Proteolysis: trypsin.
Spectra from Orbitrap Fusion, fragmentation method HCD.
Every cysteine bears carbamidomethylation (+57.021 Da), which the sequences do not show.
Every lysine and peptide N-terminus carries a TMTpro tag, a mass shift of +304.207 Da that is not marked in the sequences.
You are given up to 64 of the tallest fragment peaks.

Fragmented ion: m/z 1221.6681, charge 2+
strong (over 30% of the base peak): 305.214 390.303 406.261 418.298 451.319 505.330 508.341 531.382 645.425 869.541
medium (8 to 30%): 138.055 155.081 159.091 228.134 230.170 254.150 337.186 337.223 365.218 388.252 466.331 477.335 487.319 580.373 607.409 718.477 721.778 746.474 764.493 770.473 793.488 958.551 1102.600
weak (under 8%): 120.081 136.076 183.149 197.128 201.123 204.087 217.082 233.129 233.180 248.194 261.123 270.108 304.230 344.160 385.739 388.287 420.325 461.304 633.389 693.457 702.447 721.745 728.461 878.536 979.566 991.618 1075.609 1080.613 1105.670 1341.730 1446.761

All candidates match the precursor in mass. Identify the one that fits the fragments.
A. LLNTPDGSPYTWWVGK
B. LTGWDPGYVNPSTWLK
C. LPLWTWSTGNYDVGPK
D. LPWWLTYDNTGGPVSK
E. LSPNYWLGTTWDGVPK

It's A: LLNTPDGSPYTWWVGK. Matches (b and y ions) = 12 for A, 2 for B, 2 for C, 2 for D and 3 for E.

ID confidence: 0.99
What each peak is:
m/z 136.076: imm. Y
m/z 159.091: imm. W
m/z 228.134: int. LN
m/z 233.129: int. PY-CO
m/z 261.123: int. PY
m/z 270.108: int. PDG
m/z 305.214: tag ion
m/z 390.303: a1
m/z 418.298: b1
m/z 451.319: y1
m/z 508.341: y2
m/z 531.382: b2
m/z 607.409: y3
m/z 645.425: b3
m/z 718.477: a4
m/z 728.461: b4-H2O
m/z 746.474: b4
m/z 793.488: y4
m/z 958.551: b6
m/z 979.566: y5
m/z 1080.613: y6
m/z 1102.600: b8